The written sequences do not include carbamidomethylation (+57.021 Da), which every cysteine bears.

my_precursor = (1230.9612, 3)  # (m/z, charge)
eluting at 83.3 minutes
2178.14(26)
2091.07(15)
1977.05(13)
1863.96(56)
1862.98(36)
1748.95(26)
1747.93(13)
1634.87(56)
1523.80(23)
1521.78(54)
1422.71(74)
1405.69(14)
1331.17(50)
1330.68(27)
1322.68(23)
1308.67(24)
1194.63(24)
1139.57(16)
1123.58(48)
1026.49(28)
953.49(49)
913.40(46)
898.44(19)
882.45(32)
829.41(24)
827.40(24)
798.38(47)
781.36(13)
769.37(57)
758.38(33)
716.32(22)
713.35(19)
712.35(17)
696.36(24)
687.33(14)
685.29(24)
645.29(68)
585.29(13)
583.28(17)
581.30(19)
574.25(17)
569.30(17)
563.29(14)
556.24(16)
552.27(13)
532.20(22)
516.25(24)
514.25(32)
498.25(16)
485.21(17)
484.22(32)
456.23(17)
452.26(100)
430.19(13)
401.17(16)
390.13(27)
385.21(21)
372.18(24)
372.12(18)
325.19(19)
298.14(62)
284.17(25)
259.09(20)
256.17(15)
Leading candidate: AIEEMLASLPAEWCNIDILVNNAGLALGMEPAHK, probability 90%
Elemental formula: C162H260N42O50S3
Calculated monoisotopic mass: 3689.8256 Da
Precursor mass error: +9.8 ppm
Matched intensity: 51%
Bonds covered: 17 of 33
Protein: NADP-dependent 3-hydroxy acid dehydrogenase YdfG (ydfG, Q8X505)
Taxon: Escherichia coli
Order not shown by the fragments: A1-M5, S8-I16, D17-I18, G24-L25, P31-A32, H33-K34
Interpreted peaks: y(2) = 284.17, y(4) = 452.26, y(5) = 581.30, y(6) = 712.35, y(7) = 769.37, y(8) = 882.45, y(9) = 953.49, y(11) = 1123.58, y(12) = 1194.63, y(13) = 1308.67, y(14) = 1422.71, y(15) = 1521.78, y(16) = 1634.87, y(18) = 1862.98, b(5) = 574.25, b(6) = 687.33, b(7) = 758.38, y(5)-H2O = 563.29, y(14)-NH3 = 1405.69, b(5)-H2O = 556.24, b(8)-H2O = 827.40, EE internal = 259.09, PAE internal = 298.14, EEM-H2O internal = 372.12, IEE internal = 372.18, EEM internal = 390.13, PAEW internal = 484.22

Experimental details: Sample origin: Escherichia coli. Protease used: trypsin. Fragmentation was carried out by HCD, with Q Exactive as the instrument.